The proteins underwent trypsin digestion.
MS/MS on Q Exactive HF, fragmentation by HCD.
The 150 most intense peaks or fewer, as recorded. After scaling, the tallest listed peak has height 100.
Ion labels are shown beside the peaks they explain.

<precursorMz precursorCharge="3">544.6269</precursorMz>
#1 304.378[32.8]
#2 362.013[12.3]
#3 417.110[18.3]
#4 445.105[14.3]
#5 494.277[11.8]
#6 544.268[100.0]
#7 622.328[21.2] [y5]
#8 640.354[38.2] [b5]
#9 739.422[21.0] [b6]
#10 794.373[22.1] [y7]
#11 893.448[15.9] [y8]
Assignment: RPLSWVVGDQGVYR
How sure: 90%
Modifications: none; Formula: C74H114N22O20; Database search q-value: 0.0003; Neutral mass: 1630.859 Da